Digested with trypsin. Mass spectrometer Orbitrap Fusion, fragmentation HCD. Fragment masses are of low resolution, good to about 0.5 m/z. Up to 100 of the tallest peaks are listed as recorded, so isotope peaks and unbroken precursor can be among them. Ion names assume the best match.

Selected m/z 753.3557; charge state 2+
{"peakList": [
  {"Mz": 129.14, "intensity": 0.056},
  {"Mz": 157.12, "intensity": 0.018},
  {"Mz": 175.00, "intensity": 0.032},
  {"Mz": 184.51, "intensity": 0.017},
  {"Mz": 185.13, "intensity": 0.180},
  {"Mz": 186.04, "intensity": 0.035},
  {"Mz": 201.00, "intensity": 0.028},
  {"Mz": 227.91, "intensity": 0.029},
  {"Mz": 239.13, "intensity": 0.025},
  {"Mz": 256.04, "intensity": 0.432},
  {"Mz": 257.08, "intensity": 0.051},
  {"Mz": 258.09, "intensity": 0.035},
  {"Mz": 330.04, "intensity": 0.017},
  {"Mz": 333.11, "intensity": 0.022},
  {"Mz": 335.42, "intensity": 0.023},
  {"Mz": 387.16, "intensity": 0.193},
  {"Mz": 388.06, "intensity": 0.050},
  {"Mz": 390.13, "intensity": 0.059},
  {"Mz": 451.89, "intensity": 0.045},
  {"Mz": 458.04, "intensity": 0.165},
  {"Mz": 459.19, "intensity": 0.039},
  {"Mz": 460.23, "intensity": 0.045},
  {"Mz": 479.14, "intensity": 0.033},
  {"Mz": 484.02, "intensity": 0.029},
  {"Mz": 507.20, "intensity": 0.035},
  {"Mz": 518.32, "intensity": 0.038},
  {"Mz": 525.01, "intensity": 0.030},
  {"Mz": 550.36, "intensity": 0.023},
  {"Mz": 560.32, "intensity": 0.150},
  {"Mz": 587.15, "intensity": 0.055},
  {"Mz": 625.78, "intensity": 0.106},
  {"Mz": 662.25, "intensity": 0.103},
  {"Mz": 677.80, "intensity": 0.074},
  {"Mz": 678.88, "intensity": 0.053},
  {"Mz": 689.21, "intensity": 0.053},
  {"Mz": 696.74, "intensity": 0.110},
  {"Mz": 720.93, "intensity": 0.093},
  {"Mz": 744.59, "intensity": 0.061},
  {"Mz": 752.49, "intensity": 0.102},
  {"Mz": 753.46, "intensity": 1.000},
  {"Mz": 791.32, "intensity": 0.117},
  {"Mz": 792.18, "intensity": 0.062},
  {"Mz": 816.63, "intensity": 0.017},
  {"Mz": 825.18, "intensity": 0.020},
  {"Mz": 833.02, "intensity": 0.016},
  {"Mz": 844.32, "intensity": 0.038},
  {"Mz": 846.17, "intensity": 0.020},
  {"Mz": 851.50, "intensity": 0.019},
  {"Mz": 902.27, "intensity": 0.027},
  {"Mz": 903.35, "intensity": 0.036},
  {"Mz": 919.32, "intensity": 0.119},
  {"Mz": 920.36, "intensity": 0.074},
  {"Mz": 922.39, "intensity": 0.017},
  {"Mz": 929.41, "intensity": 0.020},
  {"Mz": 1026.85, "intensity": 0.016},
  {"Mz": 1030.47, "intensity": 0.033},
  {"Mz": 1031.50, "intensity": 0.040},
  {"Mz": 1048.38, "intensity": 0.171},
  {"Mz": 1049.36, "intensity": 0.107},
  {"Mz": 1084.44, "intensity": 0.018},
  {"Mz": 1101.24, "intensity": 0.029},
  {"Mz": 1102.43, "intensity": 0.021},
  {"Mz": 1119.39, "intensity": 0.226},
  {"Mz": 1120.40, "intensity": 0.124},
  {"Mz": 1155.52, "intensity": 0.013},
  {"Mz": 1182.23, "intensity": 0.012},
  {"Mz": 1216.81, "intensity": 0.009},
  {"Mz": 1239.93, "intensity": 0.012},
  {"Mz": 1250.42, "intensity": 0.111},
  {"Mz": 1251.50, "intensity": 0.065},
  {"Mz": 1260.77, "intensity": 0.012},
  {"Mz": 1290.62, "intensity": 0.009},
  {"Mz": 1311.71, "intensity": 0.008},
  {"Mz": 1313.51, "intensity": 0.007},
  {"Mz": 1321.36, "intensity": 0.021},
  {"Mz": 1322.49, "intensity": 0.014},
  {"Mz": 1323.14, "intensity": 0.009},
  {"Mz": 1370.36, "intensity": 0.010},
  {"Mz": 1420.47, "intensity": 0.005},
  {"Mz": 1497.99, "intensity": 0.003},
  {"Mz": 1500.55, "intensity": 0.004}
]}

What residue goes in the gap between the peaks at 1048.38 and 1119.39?
Between the peaks lies a gap of 71.01, matching alanine (A), for which the residue mass is 71.04.

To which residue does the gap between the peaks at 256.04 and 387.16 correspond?
The spacing of 131.12 matches methionine (M), whose residue mass is 131.04.

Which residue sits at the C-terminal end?
Arginine, symbol R.

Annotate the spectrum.
* 175.00 = y1
* 185.13 = b2
* 256.04 = b3
* 333.11 = y3
* 387.16 = b4
* 388.06 = b4 isotope
* 390.13 = y4
* 458.04 = b5
* 459.19 = b5 isotope
* 460.23 = y9 2+
* 518.32 = y5
* 560.32 = y11 2+
* 587.15 = b6
* 625.78 = y12 2+
* 662.25 = y7
* 696.74 = y14 2+
* 744.59 = precursor-H2O 2+
* 791.32 = y8
* 792.18 = y8 isotope
* 844.32 = b8
* 902.27 = y9-NH3
* 919.32 = y9
* 920.36 = y9 isotope
* 1030.47 = y10-H2O
* 1048.38 = y10
* 1049.36 = y10 isotope
* 1119.39 = y11
* 1120.40 = y11 isotope
* 1155.52 = b12-H2O
* 1250.42 = y12
* 1251.50 = y12 isotope
* 1313.51 = b14-H2O

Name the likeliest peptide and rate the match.
[Acetyl]-AAAMAEQEGSKGSAR (almost certain)

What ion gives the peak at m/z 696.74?
The signal at m/z 696.74 corresponds to y14 2+, namely the last 14 residues (AAMAEQEGSKGSAR), charge 2+.